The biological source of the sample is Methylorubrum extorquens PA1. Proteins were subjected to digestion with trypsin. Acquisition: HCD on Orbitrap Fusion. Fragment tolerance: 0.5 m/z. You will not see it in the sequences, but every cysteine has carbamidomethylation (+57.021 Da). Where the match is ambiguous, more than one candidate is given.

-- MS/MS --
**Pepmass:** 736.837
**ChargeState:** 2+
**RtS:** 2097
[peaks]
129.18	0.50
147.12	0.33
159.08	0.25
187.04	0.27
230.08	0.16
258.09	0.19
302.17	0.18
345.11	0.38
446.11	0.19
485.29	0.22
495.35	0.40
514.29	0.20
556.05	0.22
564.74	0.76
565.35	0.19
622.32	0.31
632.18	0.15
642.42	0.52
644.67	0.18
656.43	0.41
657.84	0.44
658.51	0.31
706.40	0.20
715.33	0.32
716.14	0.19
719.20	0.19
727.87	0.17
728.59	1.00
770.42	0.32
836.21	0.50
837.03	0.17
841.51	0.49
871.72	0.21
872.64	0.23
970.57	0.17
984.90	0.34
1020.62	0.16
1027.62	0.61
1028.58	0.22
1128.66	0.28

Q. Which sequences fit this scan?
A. (+43.01)-DADTGEAKFGYQK
Confidence in the match: 0.90

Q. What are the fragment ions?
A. 564.74 is y10^2, 1027.62 is y9, 642.42 is y5, 129.18 is y1-H2O, 841.51 is y7, 657.84 is y12^2, 495.35 is y4, 345.11 is b3, 147.12 is y1, 770.42 is y6, 622.32 is y11^2, 1128.66 is y10, 159.08 is b1, 485.29 is b5-H2O, 1028.58 is y9 isotope, 556.05 is y10-H2O^2, 514.29 is y9^2, 446.11 is b4, 970.57 is y8, 727.87 is precursor-H2O^2, 230.08 is b2, 632.18 is b6

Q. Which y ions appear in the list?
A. y1, y4, y5, y6, y7, y8, y9, y10, y11 and y12.

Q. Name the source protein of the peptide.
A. Methanol dehydrogenase, alpha subunit (mxaF, A0A1P8QPB7), residues 311 to 323 (shared; other genes: 1).

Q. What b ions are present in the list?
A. b1, b2, b3, b4 and b6.

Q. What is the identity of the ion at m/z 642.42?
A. The m/z 642.42 peak is y5, meaning the last 5 residues (FGYQK), charge 1+.